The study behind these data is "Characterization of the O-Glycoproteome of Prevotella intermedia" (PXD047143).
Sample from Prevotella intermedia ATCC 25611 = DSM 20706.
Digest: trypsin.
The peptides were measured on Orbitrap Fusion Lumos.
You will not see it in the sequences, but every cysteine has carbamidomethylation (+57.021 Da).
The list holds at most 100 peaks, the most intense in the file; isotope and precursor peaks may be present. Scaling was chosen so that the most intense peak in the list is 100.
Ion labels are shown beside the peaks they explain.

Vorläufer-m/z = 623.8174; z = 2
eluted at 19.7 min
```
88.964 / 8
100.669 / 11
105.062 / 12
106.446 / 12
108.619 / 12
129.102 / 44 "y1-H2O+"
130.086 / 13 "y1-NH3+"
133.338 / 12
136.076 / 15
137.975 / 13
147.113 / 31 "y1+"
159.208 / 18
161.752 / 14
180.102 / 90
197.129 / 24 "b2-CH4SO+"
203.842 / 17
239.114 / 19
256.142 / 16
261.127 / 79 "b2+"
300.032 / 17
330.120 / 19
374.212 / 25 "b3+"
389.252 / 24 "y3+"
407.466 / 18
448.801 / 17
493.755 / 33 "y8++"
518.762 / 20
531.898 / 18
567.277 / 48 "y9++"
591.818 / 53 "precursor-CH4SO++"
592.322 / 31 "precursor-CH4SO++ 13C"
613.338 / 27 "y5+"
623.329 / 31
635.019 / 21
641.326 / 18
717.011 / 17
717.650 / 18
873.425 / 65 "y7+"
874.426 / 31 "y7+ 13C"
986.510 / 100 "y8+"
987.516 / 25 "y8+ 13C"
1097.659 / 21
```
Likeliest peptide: IM(ox)LMESHNKK
Match probability: 99%
Mods: oxidation on M2
Bonds covered: 6 of 9
Order taken from the database: M4-E5, S6-H7, N8-K9